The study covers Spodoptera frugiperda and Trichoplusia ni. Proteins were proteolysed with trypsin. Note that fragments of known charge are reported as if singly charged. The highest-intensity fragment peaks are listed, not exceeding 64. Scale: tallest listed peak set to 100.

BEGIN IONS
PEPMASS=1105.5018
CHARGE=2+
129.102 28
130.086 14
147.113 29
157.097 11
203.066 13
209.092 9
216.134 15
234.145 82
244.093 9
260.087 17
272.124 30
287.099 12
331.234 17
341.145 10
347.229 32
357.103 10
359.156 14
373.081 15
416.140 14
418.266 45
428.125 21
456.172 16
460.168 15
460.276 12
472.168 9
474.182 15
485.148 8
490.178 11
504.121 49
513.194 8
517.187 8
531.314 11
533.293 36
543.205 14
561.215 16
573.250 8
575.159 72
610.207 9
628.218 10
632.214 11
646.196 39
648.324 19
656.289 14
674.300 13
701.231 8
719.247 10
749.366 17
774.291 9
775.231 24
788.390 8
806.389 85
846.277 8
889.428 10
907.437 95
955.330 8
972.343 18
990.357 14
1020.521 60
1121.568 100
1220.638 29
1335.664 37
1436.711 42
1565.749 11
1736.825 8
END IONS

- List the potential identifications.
  VGDSN[Deamidated]GNETDVTLTGTDDAISK (almost certain)

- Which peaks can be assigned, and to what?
  y1: 147.113
y2: 234.145
y3: 347.229
y4: 418.266
y5: 533.293
y6: 648.324
y7: 749.366
y8: 806.389
y9: 907.437
y10: 1020.521
y11: 1121.568
y12: 1220.638
y13: 1335.664
y14: 1436.711
y15: 1565.749
y17: 1736.825
b2: 157.097
b3: 272.124
b4: 359.156
b5: 474.182
b8: 774.291
b10: 990.357
y1-17: 130.086
y2-18: 216.134
y9-18: 889.428
b4-18: 341.145
b5-18: 456.172
b6-18: 513.194
b7-17: 628.218
a2: 129.102
internal DS: 203.066
internal NE: 244.093
internal GDS: 260.087
internal N[Deamidated]GN: 287.099
internal N[Deamidated]GNE: 416.140
internal NETD: 460.168